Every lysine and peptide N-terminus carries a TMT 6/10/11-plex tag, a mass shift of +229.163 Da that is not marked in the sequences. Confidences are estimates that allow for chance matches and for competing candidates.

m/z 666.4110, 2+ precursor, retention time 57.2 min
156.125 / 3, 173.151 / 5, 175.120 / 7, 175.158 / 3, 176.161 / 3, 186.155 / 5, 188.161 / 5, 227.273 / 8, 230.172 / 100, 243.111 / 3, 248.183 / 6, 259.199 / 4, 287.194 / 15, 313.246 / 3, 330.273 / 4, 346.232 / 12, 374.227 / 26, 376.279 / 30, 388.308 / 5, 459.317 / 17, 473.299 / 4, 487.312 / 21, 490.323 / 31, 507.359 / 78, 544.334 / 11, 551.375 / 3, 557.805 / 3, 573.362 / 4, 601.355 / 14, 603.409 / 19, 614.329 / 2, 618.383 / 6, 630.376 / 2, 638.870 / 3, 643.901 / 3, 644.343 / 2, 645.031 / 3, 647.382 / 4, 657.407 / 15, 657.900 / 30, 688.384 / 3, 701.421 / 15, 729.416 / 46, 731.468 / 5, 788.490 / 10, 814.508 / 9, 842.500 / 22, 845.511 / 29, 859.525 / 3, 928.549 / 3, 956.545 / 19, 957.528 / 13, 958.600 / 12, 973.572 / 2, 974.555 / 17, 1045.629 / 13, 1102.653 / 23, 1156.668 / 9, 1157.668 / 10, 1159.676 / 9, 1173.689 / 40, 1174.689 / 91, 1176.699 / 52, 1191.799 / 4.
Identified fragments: whole tag at 230.172, internal GGQ at 243.111, a1 at 259.199, b1 at 287.194, a2 at 346.232, b2 at 374.227, y1 at 376.279, a3 at 459.317, y2-NH3 at 473.299, b3 at 487.312, y2 at 490.323, b4 at 544.334, a5 at 573.362, b5 at 601.355, y3 at 603.409, precursor-H2O^2 at 657.407, precursor-NH3^2 at 657.900, a6 at 701.421, b6 at 729.416, y4 at 731.468, y5 at 788.490, a7 at 814.508, b7 at 842.500, y6 at 845.511, a8 at 928.549, b8 at 956.545, y7 at 958.600, y8 at 1045.629
First choice: GSLGGQINK
Probability: 0.99
Modifications: only the fixed ones
Precursor error: +7.5 ppm
Matched intensity: 55%
Precursor neutral mass: 1330.807 Da
Peptide ends: one end was not made by the enzyme
Order not fixed by the main ion series: none

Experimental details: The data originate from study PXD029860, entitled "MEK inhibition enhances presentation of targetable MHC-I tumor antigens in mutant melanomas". This one is from Homo sapiens. Sample details: strain: SK-MEL-28; material: melanoma cells. The protein sample was treated with trypsin for digestion. Fragmentation: HCD; instrument: Orbitrap Exploris 480.